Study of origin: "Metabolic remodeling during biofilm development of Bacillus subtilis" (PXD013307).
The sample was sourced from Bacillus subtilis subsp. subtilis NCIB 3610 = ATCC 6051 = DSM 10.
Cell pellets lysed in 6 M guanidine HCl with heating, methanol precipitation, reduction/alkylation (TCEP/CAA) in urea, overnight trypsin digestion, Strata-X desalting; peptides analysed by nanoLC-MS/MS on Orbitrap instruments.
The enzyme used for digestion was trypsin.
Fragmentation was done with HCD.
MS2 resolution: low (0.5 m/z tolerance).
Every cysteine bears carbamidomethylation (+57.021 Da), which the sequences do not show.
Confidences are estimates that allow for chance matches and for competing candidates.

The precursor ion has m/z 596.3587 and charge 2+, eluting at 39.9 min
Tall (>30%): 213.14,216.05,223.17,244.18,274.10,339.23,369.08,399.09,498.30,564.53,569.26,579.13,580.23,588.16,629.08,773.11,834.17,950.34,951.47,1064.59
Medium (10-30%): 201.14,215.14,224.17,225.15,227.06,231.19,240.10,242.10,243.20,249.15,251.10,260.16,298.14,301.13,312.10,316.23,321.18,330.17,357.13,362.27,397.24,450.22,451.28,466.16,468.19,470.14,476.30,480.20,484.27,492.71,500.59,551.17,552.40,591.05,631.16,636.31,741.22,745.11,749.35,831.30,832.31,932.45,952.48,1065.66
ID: KLSDIAILYR (good)
Formula: C55H94N14O15
Monoisotopic mass: 1190.7023 Da
Bond coverage: 2 of 9
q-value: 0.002
Source protein: ATP-dependent DNA helicase PcrA (pcrA, O34580)
Taxon: Bacillus subtilis
Annotation: 564.53 is y4 | 950.34 is y8 | 242.10 is b2 +KL | 321.18 is y2-NH3 | 225.15 is b2-NH3 | 312.10 is b3-NH3 | 301.13 is a3 | 588.16 is prec-NH3²⁺